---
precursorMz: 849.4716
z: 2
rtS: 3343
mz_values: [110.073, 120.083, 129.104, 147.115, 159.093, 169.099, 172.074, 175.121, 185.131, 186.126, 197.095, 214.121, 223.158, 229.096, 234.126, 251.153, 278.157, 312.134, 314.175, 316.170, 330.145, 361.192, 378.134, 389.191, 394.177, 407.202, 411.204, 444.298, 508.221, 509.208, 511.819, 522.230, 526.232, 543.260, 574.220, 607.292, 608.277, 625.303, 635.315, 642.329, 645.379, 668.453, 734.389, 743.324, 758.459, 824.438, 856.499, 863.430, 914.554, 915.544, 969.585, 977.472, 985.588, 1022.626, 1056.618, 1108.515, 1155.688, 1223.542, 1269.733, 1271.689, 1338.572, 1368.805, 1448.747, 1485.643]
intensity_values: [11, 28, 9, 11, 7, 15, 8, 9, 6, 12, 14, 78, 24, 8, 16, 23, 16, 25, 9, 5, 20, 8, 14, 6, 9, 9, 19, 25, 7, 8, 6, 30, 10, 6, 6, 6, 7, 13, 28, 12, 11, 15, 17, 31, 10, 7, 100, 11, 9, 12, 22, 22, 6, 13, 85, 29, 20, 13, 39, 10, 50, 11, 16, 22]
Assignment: NGGTVNVSLPSIDGIVR [secure, 99%]
Modified residues: none | Molecular formula: C72H124N22O25 | Monoisotopic mass: 1696.9108 Da | Neutral mass: 1696.929 Da | Residues whose order the peaks leave open: N1-G2, P10-D13, G14-V16
Assigned peaks:
856.50: y8
1056.62: y10
1269.73: y12
312.13: b4-H2O
444.30: y4
969.59: y9
1155.69: y11
330.15: b4
411.20: b5-H2O
625.30: b7-NH3
642.33: b7
1368.81: y13
526.23: b6-NH3
175.12: y1
229.10: b3
172.07: b2
824.44: b9-H2O
543.26: b6
Probable co-eluting peptide: LAELGNDAGVIGAASLAR/2 at m/z 849.47, with b2 185.13, b3 314.18, y7 645.38, y8 758.46, y10 914.55, y11 985.59, y14 1271.69

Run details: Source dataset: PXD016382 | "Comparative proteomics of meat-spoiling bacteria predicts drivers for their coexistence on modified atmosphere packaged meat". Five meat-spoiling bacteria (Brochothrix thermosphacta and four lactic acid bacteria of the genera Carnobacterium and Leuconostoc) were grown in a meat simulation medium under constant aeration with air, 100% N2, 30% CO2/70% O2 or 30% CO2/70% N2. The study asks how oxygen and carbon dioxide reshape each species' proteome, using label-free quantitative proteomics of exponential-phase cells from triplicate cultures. Experimental condition: material: bacterial cells; medium: meat simulation medium; time: exponential growth phase. The peptides come from proteins digested with trypsin. Instrument: Q Exactive HF-X; fragmentation: HCD.